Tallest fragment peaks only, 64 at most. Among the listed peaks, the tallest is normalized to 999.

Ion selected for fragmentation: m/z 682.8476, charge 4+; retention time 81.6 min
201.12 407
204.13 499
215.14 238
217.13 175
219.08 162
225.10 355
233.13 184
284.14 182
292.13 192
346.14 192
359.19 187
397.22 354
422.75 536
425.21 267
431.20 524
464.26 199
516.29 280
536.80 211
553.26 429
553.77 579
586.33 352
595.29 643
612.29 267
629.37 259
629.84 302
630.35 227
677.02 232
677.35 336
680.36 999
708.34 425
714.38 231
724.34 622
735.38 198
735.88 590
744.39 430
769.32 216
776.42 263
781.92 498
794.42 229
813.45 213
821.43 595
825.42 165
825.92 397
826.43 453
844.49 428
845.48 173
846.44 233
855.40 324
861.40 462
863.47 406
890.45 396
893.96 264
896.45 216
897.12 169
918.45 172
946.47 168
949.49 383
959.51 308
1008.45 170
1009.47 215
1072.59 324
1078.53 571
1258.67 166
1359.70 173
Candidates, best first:
- SLSHPWLQEYQTWLDLRELEGK: confident, 99%
Matched intensity: 51%
Cleavages seen: 13 of 21
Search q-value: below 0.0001
From protein: Serine/threonine-protein kinase D2 (PRKD2, Q9BZL6)
Protein positions: 801-822
Protein's organism: Homo sapiens
Marked peaks: b2 201.12 | y2 204.13 | int. SH 225.10 | int. PW 284.14 | int. YQ 292.13 | a4 397.22 | y7^2+ 422.75 | b4 425.21 | y9^2+ 536.80 | b10-18^2+ 612.29 | y10^2+ 629.84 | y11^2+ 680.36 | b6 708.34 | y6-17 714.38 | y12-18^2+ 735.38 | y12-17^2+ 735.88 | y12^2+ 744.39 | b7 821.43 | y13^2+ 825.92 | y13^2+ iso1 826.43 | y7 844.49 | y14^2+ 890.45 | b8 949.49 | y8 959.51 | y9 1072.59 | b9 1078.53 | y10 1258.67 | y11 1359.70

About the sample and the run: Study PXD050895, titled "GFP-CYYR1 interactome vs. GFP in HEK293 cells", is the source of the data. Sample: Homo sapiens. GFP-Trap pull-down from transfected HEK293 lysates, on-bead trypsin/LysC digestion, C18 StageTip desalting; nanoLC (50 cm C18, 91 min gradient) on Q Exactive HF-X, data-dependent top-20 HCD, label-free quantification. Sample details: strain: HEK293; material: cell lysate; extract: GFP-Trap affinity pull-down. Proteins were subjected to digestion with trypsin. Fragment spectra were generated by HCD and measured on Q Exactive HF-X.